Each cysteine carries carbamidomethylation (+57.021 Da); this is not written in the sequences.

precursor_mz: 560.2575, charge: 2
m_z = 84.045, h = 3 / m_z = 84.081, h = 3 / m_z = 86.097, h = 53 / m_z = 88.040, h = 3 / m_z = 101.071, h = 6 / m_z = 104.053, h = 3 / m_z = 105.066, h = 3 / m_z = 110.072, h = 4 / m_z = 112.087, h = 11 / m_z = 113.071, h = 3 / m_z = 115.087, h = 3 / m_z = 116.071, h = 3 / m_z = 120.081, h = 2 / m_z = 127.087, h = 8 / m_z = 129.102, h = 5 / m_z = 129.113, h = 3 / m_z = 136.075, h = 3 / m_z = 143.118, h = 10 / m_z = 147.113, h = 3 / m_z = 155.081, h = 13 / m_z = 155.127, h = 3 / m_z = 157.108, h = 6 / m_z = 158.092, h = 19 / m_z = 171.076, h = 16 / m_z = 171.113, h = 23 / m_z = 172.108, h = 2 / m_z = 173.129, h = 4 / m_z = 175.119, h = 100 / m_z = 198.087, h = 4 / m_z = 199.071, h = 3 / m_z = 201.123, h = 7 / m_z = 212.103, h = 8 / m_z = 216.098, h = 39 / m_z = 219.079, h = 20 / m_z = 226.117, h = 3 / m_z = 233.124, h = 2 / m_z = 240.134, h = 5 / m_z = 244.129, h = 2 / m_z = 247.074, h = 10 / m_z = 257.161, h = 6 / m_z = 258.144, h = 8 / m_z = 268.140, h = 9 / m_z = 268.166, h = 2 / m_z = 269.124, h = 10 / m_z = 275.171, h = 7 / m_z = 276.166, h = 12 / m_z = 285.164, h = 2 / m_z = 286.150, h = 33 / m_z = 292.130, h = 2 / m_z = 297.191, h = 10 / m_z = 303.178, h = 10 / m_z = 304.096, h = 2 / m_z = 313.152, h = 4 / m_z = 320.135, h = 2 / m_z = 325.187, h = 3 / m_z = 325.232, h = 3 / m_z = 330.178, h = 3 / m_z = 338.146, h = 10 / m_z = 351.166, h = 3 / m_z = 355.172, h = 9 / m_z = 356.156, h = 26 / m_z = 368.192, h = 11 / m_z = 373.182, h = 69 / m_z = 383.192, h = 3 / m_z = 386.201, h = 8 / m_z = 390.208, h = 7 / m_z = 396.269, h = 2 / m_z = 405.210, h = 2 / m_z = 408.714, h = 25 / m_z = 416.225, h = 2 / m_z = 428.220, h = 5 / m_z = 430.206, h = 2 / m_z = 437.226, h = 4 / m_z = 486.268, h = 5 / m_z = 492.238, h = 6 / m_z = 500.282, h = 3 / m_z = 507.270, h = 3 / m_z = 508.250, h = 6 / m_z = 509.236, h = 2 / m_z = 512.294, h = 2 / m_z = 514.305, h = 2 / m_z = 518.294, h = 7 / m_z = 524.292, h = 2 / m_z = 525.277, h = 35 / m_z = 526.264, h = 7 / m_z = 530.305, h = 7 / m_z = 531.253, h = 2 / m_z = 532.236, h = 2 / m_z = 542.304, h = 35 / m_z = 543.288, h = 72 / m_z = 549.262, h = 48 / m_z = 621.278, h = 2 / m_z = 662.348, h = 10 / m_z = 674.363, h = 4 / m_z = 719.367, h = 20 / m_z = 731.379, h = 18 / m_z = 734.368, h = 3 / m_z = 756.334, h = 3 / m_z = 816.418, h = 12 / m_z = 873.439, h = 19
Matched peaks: y1 (175.12), imm L/I (86.10), y5 (549.26), y8++ (408.71), y7 (719.37), a2 (219.08), y1-NH3 (158.09), y9 (873.44), y2 (276.17), y8 (816.42), imm R-NH3 (112.09), y6 (662.35), b2 (247.07), internal GPG (212.10), internal LGS (258.14), y1-H2O (157.11), y4 (492.24), y9-H2O++ (428.22), internal LGS-H2O (240.13), y9++ (437.23), imm R (129.11), a1 (88.04), imm M (104.05), imm E-H2O (84.05), internal GPGL (325.19), internal PGL (268.17), b3 (304.10), y5-H2O (531.25), y3 (405.21), y5-NH3 (532.24)
Peptide matches:
  DMGPGLGSETR - very strong, 99%
PTMs: none; Molecular formula: C44H74N14O18S; Intensity explained: 40%; Cleavages seen: 9 of 10; From protein: GATOR2 complex protein WDR24 (Wdr24, Q8CFJ9); Position in protein: 489-499; Protein's organism: Mus musculus; Residues whose order the peaks leave open: D1-M2

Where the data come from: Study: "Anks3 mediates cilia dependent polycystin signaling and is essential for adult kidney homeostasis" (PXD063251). Taxonomy: Mus musculus. Conditions of this sample: strain: Pkd1 flox/flox; Pax8rtTA; TetOCre; material: primary kidney cell culture; extract: anti-Anks3 immunoprecipitate, 75 kDa gel band. Protein cleavage by trypsin. Mass spectrometer: Q Exactive Plus.